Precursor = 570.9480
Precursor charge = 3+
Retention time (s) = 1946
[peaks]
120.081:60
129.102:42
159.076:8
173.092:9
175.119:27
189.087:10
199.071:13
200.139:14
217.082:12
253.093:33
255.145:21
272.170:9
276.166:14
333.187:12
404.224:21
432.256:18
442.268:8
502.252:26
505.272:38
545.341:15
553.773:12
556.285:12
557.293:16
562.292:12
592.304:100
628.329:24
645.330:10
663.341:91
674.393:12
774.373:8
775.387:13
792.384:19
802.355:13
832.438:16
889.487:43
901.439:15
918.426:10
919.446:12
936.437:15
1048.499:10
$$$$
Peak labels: {"y1 +R": 175.12, "y2 +T": 276.17, "y3 +Q": 404.22, "y4 +T": 505.27, "y5 +S": 592.30, "y6 +A": 663.34, "y7 +E": 792.38, "y9 +GS": 936.44, "b2 +AK": 200.14, "b4 +IE": 442.27, "b5 +D": 557.29, "b6 +A": 628.33, "b9 +FGS": 919.45, "b10 +E": 1048.50, "y6-18": 645.33, "y7-18": 774.37, "y9-18": 918.43, "b9-18": 901.44, "int AS": 159.08, "int ST": 189.09, "int SE-18": 199.07, "int SE": 217.08, "imm. F": 120.08}
Top candidate: AKIEDAFGSEASTQTR, 99%
Elemental formula: C71H115N21O28
Mass error: +0.1 ppm
Explained intensity: 64%
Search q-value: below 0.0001
Protein: GlmZ(SRNA)-inactivating NTPase (RAM_14125, A0A9R0NVC5)
Location: 148-163
Protein's organism: Amycolatopsis mediterranei
Neutral mass: 1709.822 Da
Residues the ladder does not order: A1-K2, I3-E4, G8-S9

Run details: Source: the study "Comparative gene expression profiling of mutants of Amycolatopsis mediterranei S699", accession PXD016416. Sample species: Amycolatopsis mediterranei S699. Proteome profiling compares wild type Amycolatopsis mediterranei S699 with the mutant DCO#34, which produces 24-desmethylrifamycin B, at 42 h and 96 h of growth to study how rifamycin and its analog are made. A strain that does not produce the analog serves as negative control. Conditions of this sample: material: cells. Digested with trypsin. Instrument for these spectra: Q Exactive.